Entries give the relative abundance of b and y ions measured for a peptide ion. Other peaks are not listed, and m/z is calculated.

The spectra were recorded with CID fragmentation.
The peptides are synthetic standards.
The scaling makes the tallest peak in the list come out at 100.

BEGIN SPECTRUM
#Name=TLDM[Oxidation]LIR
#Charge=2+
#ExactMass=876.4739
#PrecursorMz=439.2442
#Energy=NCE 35
663.3494; 100.0 (y5+)
215.1390; 25.0 (b2+)
175.1190; 9.0 (y1+)
548.3225; 8.0 (y4+)
288.2030; 7.0 (y2+)
388.7204; 6.0 (y6++)
703.3695; 6.0 (b6+)
330.1660; 4.0 (b3+)
590.2854; 4.0 (b5+)
332.1783; 3.0 (y5++)
401.2871; 3.0 (y3+)
477.2014; 2.0 (b4+)
END SPECTRUM

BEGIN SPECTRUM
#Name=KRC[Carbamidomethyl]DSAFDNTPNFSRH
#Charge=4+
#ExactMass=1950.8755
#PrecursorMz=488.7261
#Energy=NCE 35
598.2617; 100.0 (b10++)
379.1906; 94.0 (y6++)
599.6093; 67.0 (b15+++)
696.8182; 41.0 (y12++)
547.7378; 40.0 (b9++)
757.3740; 40.0 (y6+)
546.2783; 38.0 (y4+)
280.6341; 35.0 (b4++)
399.2099; 35.0 (y3+)
703.8095; 33.0 (b12++)
660.3212; 22.0 (y5+)
617.7836; 19.0 (y10++)
433.2029; 14.0 (b7++)
469.5421; 12.0 (b12+++)
156.0768; 9.0 (y1+)
359.6687; 9.0 (b6++)
412.1915; 9.0 (y10+++)
429.7145; 8.0 (y7++)
518.5649; 8.0 (b13+++)
273.6428; 7.0 (y4++)
544.2494; 7.0 (y9++)
560.2609; 7.0 (b4+)
608.6008; 7.0 (y15+++)
431.5278; 6.0 (b11+++)
647.2930; 6.0 (b5+)
464.8812; 5.0 (y12+++)
653.3022; 5.0 (y11++)
646.7880; 4.0 (b11++)
312.1779; 3.0 (y2+)
330.6642; 3.0 (y5++)
445.2340; 3.0 (b3+)
490.7164; 3.0 (b8++)
556.5671; 3.0 (y14+++)
718.3301; 3.0 (b6+)
200.1086; 2.0 (y3++)
324.1501; 2.0 (b5++)
363.1687; 2.0 (y9+++)
435.8705; 2.0 (y11+++)
503.2235; 2.0 (y13+++)
777.3437; 2.0 (b13++)
285.2033; 1.0 (b2+)
834.3470; 1.0 (y14++)
980.4254; 1.0 (b8+)
END SPECTRUM

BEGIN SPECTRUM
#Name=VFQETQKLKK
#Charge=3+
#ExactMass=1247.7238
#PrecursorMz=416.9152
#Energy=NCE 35
501.8008; 100.0 (y8++)
575.3350; 66.0 (y9++)
247.1441; 12.0 (b2+)
437.7715; 4.0 (y7++)
373.2502; 2.0 (y6++)
375.2027; 1.0 (b3+)
END SPECTRUM

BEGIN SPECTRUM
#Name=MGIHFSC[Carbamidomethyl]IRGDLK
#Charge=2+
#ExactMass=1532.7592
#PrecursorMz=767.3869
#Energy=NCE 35
637.7921; 100.0 (b11++)
616.8138; 86.5 (y10++)
1274.5769; 83.8 (b11+)
1095.5615; 70.3 (y9+)
694.3341; 64.8 (b12++)
948.4931; 64.8 (y8+)
586.2806; 32.4 (b5+)
673.3126; 32.4 (b6+)
439.2122; 27.0 (b4+)
701.4304; 27.0 (y6+)
260.1969; 18.9 (y2+)
473.7173; 18.9 (b8++)
861.4611; 18.9 (y7+)
1387.6609; 16.2 (b12+)
588.3464; 13.5 (y5+)
1102.5284; 13.5 (b9+)
1232.6205; 13.5 (y10+)
432.2453; 10.8 (y4+)
946.4274; 10.8 (b8+)
417.1753; 8.1 (b7++)
474.7502; 8.1 (y8++)
548.2844; 8.1 (y9++)
375.2238; 5.4 (y3+)
551.7679; 5.4 (b9++)
580.2786; 5.4 (b10++)
833.3433; 5.4 (b7+)
1159.5499; 2.7 (b10+)
END SPECTRUM